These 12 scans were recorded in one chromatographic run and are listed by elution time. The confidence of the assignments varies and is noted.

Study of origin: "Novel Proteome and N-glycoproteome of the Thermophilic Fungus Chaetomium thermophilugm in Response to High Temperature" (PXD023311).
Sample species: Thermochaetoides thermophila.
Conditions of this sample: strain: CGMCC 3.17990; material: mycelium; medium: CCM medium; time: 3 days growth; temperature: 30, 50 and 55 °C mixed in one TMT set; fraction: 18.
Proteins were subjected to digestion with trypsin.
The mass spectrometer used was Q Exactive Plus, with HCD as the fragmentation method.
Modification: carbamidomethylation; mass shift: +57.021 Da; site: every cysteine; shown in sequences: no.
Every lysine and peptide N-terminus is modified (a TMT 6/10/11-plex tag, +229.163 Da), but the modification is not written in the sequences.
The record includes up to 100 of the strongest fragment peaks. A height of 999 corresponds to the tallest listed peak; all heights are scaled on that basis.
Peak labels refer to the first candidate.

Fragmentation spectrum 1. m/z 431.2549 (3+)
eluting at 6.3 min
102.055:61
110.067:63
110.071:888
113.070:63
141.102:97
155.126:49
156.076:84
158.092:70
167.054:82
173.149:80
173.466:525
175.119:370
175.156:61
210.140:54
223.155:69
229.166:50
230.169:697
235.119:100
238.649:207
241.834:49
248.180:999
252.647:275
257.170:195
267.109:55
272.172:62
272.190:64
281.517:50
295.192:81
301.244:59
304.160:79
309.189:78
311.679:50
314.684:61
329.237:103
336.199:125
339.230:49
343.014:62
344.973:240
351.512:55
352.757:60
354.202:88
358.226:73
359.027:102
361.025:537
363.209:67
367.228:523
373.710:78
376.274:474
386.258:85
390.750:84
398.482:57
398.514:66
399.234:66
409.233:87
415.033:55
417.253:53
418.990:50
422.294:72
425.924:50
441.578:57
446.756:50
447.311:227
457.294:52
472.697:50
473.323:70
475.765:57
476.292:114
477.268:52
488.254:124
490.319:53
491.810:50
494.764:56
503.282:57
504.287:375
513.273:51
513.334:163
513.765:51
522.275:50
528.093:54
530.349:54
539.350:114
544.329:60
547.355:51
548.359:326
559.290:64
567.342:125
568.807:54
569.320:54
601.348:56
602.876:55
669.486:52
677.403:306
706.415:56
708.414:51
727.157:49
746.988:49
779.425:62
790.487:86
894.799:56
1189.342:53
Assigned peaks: 110.07: immonium H; 230.17: intact tag; 257.17: y2(2+); 301.24: a1; 314.68: y3(2+); 329.24: b1; 354.20: y4-H2O(2+); 363.21: y4(2+); 376.27: y1; 513.33: y2; 539.35: a3; 567.34: b3; 779.43: b5
Assignment: VTHPDHK
P(correct): 0.45
Neutral mass: 1290.743 Da

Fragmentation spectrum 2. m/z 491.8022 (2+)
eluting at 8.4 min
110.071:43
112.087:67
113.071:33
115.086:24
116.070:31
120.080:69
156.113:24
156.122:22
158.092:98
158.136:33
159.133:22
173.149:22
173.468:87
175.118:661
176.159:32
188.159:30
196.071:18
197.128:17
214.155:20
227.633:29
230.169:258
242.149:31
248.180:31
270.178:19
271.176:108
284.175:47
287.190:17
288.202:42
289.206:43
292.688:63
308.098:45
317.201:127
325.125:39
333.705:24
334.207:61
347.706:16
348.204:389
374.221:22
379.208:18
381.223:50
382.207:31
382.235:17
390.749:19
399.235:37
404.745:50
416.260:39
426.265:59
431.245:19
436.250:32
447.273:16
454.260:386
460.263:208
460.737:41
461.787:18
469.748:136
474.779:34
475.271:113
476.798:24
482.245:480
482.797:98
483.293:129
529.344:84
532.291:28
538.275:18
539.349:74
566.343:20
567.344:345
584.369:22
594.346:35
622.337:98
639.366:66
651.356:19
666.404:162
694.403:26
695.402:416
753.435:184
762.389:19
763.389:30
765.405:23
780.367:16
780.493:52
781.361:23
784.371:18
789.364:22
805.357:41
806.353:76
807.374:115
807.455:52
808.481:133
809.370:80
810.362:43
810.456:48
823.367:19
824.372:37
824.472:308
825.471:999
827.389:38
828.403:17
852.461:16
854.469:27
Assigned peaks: none
Assignment: unassigned
Neutral mass: 981.590 Da

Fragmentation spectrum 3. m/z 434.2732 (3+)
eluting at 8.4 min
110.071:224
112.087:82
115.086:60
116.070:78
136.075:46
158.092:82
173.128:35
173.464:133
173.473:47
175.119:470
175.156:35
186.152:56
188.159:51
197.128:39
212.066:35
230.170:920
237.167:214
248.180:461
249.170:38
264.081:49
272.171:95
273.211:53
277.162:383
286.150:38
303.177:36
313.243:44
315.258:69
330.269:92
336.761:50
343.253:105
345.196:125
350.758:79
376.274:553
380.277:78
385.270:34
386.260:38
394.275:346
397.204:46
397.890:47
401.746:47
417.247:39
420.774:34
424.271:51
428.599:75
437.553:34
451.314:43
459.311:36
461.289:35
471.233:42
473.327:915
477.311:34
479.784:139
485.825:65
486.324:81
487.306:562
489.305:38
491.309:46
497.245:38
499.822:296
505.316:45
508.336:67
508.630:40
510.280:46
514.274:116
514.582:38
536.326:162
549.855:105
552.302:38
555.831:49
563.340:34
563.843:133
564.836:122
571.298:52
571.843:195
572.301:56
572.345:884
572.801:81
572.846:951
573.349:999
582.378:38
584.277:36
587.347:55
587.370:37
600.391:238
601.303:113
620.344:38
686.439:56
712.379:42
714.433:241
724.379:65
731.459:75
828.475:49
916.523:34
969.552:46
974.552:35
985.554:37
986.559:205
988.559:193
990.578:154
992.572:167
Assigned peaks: 112.09: immonium R-NH3; 158.09: y1-NH3; 175.12: y1; 230.17: intact tag; 286.15: y2-NH3; 303.18: y2; 315.26: a1; 343.25: b1; 350.76: b2(2+); 385.27: b3-H2O(2+); 394.28: b3(2+); 428.60: prec-NH3(3+); 479.78: y6(2+); 491.31: b5-NH3(2+); 497.25: y4-NH3; 499.82: b5(2+); 514.27: y4; 584.28: y5-NH3; 601.30: y5
Assignment: IKSPNQR
P(correct): 0.75
Neutral mass: 1299.798 Da

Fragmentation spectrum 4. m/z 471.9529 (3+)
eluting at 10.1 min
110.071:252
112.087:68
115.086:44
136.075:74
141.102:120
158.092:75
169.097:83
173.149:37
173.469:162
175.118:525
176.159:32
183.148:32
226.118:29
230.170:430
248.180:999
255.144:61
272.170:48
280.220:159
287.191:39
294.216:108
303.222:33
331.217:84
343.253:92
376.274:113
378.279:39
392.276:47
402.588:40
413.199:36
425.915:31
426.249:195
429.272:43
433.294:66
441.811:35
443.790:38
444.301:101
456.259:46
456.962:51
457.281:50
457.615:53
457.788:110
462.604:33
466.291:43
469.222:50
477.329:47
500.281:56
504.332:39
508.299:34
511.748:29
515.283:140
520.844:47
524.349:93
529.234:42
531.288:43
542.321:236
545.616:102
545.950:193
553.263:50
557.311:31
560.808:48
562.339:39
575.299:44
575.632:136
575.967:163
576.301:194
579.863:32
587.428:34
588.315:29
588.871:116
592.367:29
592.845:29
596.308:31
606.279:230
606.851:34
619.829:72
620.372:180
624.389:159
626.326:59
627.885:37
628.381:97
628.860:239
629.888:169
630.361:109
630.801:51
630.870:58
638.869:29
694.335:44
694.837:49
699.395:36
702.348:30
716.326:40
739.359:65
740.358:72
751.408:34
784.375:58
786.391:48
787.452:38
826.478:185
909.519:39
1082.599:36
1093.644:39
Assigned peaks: 112.09: immonium R-NH3; 158.09: y1-NH3; 175.12: y1; 230.17: intact tag; 303.22: a1; 331.22: b1; 429.27: y5(2+); 457.79: b4(2+); 500.28: y4; 542.32: y7(2+); 557.31: b3; 620.37: b7(2+)
Assignment: TPEKPIDR
P(correct): 0.35
Neutral mass: 1412.837 Da

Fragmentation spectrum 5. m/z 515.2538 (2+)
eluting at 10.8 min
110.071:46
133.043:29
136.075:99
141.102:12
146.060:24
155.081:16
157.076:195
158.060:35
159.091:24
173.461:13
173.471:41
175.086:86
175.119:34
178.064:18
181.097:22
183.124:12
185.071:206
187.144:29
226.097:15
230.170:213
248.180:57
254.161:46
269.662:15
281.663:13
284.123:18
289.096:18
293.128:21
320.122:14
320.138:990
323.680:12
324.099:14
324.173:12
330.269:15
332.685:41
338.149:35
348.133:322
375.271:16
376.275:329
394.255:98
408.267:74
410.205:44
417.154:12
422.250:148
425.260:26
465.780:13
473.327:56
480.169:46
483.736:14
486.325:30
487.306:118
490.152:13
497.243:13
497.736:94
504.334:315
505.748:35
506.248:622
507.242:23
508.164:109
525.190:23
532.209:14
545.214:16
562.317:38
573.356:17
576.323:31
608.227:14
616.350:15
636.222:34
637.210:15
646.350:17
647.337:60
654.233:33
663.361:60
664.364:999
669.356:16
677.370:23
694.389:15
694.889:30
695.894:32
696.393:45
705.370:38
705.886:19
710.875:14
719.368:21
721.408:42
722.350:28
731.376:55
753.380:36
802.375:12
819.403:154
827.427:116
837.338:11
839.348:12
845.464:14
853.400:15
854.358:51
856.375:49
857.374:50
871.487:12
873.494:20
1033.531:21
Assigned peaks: none
Assignment: no confident match
Neutral mass: 1028.493 Da

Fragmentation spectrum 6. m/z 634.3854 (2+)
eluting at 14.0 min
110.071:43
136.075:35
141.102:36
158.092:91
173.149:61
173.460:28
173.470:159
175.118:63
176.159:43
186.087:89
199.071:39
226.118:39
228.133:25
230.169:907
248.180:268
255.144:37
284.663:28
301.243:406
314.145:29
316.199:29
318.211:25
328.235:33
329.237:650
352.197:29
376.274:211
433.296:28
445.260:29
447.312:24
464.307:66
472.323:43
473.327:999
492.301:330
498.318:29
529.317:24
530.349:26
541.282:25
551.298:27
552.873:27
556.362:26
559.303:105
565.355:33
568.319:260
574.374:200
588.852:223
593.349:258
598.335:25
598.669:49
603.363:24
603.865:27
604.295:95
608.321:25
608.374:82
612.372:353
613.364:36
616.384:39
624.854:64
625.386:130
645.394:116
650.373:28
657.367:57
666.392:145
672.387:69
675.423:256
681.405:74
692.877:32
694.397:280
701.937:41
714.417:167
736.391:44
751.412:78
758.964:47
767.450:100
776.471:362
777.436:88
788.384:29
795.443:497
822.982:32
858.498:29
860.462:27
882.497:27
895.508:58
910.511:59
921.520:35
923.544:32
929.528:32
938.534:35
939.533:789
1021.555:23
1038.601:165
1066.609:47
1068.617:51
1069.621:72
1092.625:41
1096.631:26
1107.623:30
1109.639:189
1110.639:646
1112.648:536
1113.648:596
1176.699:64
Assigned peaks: none
Assignment: none found
Neutral mass: 1266.756 Da

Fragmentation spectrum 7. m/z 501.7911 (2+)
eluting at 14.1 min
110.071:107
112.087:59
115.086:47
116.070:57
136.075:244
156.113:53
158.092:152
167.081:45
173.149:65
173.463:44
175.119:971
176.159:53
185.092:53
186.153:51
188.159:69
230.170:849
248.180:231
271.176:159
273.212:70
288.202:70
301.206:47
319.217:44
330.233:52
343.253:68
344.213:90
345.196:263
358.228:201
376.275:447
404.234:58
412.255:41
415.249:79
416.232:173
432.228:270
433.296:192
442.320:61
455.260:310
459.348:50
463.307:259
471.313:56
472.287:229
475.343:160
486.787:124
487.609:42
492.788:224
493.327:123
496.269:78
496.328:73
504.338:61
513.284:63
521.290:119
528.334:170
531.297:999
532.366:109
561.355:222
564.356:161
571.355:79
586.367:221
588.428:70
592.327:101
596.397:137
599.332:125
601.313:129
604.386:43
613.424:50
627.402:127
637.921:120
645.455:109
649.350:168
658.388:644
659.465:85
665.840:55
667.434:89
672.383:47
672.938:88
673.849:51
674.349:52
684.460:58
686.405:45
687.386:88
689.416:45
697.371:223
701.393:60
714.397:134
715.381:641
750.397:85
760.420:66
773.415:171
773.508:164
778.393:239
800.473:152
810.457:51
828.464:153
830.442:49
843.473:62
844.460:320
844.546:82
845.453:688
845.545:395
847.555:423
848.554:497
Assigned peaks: 112.09: immonium R-NH3; 158.09: y1-NH3; 175.12: y1; 230.17: intact tag; 271.18: y2-NH3; 288.20: y2; 345.20: b1; 404.23: a2; 432.23: b2; 455.26: y4-NH3; 472.29: y4; 492.79: prec-H2O(2+); 513.28: b3-H2O; 531.30: b3; 571.36: y5; 658.39: y6; 687.39: a5; 697.37: b5-H2O; 715.38: b5; 800.47: a6; 810.46: b6-H2O; 828.46: b6
Assignment: DSVPSLR
P(correct): 0.50
Neutral mass: 1001.568 Da

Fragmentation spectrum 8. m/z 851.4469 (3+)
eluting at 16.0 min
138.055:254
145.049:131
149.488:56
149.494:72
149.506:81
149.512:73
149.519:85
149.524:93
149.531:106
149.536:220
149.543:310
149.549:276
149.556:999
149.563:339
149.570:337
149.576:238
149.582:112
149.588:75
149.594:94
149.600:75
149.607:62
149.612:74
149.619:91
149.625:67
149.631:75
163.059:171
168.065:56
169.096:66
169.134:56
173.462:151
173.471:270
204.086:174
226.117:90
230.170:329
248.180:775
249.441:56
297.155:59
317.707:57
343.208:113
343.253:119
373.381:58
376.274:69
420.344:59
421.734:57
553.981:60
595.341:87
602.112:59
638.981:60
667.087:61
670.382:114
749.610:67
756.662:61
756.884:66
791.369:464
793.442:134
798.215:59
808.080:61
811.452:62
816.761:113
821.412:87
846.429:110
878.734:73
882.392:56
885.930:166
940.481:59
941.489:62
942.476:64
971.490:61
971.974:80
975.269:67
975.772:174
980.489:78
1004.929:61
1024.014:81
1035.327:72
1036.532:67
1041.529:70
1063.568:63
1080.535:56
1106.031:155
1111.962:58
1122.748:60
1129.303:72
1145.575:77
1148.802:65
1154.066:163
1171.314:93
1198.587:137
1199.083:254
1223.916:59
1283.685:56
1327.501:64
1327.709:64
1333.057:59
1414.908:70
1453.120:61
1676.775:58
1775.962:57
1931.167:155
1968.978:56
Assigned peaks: none
Assignment: no peptide assigned
Neutral mass: 2551.319 Da

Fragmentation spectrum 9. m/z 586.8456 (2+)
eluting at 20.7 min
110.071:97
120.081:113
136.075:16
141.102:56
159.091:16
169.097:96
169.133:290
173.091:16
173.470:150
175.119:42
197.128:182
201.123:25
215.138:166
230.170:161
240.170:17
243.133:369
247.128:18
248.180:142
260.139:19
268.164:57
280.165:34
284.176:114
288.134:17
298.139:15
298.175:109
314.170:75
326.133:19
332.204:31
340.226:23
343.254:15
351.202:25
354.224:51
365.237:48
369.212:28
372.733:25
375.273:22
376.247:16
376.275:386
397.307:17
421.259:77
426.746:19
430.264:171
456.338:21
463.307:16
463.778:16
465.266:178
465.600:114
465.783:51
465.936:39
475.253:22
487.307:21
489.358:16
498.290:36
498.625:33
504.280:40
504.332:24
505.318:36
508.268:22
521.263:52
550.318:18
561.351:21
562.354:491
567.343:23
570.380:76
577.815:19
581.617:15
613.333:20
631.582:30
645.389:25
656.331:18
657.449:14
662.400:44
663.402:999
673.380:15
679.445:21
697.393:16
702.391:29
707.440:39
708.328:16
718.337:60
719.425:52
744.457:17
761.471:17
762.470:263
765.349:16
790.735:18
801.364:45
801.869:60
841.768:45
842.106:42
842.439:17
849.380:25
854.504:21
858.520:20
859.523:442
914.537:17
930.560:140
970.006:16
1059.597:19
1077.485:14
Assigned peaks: none
Assignment: unidentified
Neutral mass: 1171.677 Da

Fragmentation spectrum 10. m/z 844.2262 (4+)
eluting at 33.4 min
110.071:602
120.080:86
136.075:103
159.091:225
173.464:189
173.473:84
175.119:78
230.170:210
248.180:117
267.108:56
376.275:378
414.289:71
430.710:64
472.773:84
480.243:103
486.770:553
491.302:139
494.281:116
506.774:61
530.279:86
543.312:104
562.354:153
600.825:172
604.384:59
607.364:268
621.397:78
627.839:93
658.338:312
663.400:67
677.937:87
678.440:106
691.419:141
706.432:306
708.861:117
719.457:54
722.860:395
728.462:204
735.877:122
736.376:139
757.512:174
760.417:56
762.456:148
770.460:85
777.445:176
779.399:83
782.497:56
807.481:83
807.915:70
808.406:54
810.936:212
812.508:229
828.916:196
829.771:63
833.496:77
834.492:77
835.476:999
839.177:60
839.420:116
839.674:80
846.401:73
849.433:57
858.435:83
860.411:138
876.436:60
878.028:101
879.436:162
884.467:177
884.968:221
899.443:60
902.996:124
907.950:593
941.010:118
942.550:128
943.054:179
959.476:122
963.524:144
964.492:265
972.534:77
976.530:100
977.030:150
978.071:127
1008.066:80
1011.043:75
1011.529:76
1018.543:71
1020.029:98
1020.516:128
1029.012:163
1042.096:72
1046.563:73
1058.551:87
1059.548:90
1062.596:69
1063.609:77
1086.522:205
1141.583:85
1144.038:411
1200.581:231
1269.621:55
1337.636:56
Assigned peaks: 159.09: immonium W; 230.17: intact tag; 376.28: y1; 414.29: b2; 562.35: y2; 621.40: b7(2+); 663.40: y3; 677.94: b8(2+); 678.44: b8(2+) iso1; 719.46: b9-H2O(2+); 728.46: b9(2+); 760.42: y4-NH3; 777.45: y4; 812.51: b11(2+); 878.03: b12(2+); 942.55: b13(2+); 943.05: b13(2+) iso1; 963.52: y5; 978.07: b14(2+); 1042.10: b15(2+)
Assignment: LALDKIEITPAMEAQGTGLWNTWK
P(correct): 0.99
Modified residues: only the fixed ones
Monoisotopic mass: 3372.8724 Da
Matched intensity: 19%
Neutral mass: 3372.876 Da

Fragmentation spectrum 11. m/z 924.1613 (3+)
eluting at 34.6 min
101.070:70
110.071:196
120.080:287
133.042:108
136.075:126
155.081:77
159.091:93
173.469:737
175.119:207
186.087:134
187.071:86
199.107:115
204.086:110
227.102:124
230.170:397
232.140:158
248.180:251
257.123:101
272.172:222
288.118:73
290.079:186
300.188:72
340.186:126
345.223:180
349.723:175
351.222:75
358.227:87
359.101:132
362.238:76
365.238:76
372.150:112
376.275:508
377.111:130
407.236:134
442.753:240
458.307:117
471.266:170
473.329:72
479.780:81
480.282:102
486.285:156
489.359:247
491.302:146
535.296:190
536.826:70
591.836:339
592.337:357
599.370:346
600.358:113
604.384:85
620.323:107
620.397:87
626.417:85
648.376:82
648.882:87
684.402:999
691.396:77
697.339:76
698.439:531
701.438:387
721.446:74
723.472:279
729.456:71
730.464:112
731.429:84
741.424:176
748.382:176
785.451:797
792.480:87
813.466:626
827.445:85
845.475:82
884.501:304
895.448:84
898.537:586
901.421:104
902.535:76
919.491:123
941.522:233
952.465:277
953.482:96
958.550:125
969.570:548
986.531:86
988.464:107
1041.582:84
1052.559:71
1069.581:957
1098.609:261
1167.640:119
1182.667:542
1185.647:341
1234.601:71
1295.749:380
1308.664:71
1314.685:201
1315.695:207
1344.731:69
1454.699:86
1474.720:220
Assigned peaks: none
Assignment: no peptide assigned
Neutral mass: 2769.462 Da

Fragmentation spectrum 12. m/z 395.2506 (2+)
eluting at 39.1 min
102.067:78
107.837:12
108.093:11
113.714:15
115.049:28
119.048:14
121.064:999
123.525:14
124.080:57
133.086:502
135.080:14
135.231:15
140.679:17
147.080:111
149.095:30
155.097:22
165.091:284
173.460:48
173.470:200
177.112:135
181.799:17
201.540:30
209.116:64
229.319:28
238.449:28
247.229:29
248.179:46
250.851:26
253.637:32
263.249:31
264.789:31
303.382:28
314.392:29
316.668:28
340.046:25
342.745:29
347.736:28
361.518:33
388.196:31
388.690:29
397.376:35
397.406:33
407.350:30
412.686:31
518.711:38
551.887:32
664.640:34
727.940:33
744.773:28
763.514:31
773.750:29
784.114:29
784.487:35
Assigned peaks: none
Assignment: unidentified
Neutral mass: 788.487 Da